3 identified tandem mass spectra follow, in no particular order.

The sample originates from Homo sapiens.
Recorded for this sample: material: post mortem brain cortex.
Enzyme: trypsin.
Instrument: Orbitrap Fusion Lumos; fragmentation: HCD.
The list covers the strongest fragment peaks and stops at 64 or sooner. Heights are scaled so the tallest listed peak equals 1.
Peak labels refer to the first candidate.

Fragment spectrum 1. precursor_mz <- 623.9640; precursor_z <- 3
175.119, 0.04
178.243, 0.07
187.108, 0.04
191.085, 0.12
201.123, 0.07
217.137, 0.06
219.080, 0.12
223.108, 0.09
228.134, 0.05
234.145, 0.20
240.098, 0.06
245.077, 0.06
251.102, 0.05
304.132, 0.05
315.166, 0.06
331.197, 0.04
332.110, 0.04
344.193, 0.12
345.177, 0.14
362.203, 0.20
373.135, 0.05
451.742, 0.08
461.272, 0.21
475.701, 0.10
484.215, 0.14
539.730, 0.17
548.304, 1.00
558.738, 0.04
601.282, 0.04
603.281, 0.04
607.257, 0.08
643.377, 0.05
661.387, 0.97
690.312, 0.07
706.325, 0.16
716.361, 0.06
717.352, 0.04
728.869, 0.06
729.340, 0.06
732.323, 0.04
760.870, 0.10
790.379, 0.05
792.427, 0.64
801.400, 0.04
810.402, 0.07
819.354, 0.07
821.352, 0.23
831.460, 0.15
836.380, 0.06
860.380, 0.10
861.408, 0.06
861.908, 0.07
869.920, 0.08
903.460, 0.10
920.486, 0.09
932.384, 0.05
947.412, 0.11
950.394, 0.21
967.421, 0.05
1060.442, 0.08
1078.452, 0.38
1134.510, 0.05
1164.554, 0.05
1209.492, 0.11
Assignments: y5+ = 548.304, y6+ = 661.387, y7+ = 792.427, b9+ = 1078.452, b7+ = 821.352, b8+ = 950.394, y4+ = 461.272, y3+ = 362.203, y2+ = 234.145, b9++ = 539.730, b6+ = 706.325, y3-NH3+ = 345.177, a2+ = 191.085, b2+ = 219.080, y3-H2O+ = 344.193, b10+ = 1209.492, b8++ = 475.701, y8-NH3+ = 903.460, y8+ = 920.486, y8-H2O++ = 451.742, y15++ = 869.920, b9-H2O+ = 1060.442, b5+ = 607.257, y15-NH3++ M+1 = 861.908, LS internal = 201.123, SVQ internal = 315.166, DE internal = 245.077, y15-NH3++ = 861.408, b5++ = 304.132, y6-H2O+ = 643.377, VQ internal = 228.134, b8-H2O+ = 932.384, y10+ = 1164.554, DEQ internal = 373.135, b3-H2O+ = 332.110, SV internal = 187.108, y6++ = 331.197
Matches:
- MSMKEVDEQMLSVQSK, 99%
Molecular formula: C76H132N20O28S3
Bonds covered: 12 of 15
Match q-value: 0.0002

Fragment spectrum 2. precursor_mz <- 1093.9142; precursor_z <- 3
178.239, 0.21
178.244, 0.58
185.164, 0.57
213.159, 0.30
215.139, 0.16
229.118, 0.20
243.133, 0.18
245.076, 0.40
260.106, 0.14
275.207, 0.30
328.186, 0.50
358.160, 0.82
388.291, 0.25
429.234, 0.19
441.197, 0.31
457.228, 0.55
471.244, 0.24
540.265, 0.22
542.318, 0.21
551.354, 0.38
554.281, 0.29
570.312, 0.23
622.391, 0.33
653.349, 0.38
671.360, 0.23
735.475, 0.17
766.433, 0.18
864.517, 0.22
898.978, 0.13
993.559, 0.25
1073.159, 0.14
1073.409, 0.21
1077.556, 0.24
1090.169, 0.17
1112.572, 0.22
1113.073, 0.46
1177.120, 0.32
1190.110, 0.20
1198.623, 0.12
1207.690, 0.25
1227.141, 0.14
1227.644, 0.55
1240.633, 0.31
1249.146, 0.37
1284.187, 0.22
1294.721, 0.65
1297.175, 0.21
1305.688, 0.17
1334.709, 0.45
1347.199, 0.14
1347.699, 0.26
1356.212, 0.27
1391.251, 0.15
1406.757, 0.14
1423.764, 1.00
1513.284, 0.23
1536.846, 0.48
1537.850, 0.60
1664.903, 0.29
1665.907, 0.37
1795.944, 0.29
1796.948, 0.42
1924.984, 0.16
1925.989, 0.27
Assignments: LDE internal = 358.160, a2+ = 185.164, b4+ = 457.228, b3+ = 328.186, b6-H2O+ = 653.349, y4+ = 551.354, y5+ = 622.391, y2+ = 275.207, b2+ = 213.159, y23-NH3++ M+1 = 1347.699, y8+ = 993.559, y3+ = 388.291, LDEL internal = 471.244, b5+ = 570.312, b6+ = 671.360, y7+ = 864.517, a5+ = 542.318, a4+ = 429.234, b7-H2O+ = 766.433, y6+ = 735.475, y23-NH3++ = 1347.199
Matches:
- VLDELTLTKTDLEMQIESLNEELAYLKK, 90%
Molecular formula: C145H243N33O50S
Bonds covered: 12 of 27
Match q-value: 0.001

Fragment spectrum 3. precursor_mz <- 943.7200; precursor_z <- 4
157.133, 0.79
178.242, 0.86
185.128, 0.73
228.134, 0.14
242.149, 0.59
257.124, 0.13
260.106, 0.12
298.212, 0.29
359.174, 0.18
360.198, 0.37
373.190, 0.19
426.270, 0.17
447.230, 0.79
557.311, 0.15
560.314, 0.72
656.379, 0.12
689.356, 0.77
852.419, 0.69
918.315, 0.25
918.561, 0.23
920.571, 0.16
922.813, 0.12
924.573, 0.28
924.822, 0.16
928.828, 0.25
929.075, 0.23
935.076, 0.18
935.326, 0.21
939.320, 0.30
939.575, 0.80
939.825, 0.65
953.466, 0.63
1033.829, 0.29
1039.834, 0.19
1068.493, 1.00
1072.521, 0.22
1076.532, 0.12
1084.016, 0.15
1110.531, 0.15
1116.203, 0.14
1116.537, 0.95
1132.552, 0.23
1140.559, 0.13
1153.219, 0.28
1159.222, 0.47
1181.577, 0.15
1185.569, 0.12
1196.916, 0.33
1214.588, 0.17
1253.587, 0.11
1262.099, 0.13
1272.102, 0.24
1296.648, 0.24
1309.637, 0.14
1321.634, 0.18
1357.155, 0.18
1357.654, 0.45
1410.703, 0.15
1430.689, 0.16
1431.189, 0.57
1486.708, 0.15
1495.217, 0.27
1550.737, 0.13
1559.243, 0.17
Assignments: y10+ = 1068.493, a2+ = 157.133, y5+ = 447.230, y7+ = 689.356, b2+ = 185.128, y6+ = 560.314, y8+ = 852.419, y9+ = 953.466, LQ internal = 242.149, y25++ M+1 = 1357.654, y4+ = 360.198, b3+ = 298.212, y23++ = 1272.102, y29+++ = 1072.521, LQM internal = 373.190, y25++ = 1357.155, QMV internal = 359.174, y24++ = 1321.634, b4+ = 426.270, y22++ = 1214.588, y26++ = 1430.689, y11+ = 1181.577, b5+ = 557.311, y12+ = 1309.637, VQ internal = 228.134, y30+++ = 1116.203, QQ internal = 257.124, QM internal = 260.106, b6+ = 656.379, y20++ = 1076.532
Matches:
- ALLQMVQQFAVDFEKRIEGSGDQIDTYELSGGAR, 99%
Molecular formula: C164H259N45O55S
Bonds covered: 20 of 33
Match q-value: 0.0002